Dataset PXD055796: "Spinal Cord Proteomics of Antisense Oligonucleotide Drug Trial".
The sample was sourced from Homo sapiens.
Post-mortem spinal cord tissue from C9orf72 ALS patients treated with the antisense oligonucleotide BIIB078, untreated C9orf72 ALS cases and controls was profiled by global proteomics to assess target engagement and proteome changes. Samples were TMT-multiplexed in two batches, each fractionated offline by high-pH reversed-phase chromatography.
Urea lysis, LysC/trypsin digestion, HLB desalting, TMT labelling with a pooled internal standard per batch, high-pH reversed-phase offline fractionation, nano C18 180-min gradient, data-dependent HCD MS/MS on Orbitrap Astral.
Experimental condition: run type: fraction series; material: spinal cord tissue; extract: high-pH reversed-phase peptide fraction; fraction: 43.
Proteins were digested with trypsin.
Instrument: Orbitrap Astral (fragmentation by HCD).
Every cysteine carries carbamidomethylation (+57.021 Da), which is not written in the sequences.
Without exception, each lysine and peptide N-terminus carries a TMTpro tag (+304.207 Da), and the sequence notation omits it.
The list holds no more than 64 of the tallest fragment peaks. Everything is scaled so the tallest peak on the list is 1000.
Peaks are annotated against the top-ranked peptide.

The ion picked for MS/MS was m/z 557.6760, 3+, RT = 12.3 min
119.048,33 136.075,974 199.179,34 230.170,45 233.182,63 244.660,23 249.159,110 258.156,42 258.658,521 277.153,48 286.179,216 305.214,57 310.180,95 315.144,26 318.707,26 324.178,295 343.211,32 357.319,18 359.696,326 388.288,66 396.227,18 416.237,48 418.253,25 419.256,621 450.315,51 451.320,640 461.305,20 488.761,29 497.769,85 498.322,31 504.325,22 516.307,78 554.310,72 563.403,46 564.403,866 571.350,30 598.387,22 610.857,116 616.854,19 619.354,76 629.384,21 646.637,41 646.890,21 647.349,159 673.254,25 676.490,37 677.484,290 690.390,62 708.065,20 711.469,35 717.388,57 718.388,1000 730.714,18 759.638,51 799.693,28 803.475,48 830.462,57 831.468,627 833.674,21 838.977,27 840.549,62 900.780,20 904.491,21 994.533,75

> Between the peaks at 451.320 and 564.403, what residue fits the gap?
The distance between the peaks is 113.083, which fits the residue mass of leucine or isoleucine (L/I), 113.084.

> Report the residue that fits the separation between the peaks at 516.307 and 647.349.
The residue matching the gap of 131.042 is methionine (M), residue mass 131.040.

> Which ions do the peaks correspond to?
451.320: y(1), 564.403: y(2), 677.484: y(3), 840.549: y(4), 419.256: b(1), 516.307: b(2), 647.349: b(3), 718.388: b(4), 831.468: b(5), 994.533: b(6), 504.325: y(6)-NH3^2, 619.354: a(3), 690.390: a(4), 803.475: a(5), 249.159: internal LY-CO, 277.153: internal LY, 136.075: Y immonium, 305.214: intact tag

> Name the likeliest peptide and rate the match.
NPMALYILK (almost certain, 99%)

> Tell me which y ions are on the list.
y1, y2, y3 and y4.

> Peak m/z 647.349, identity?
Peak at m/z 647.349, assigned b(3): the first 3 residues (NPM), charge 1+.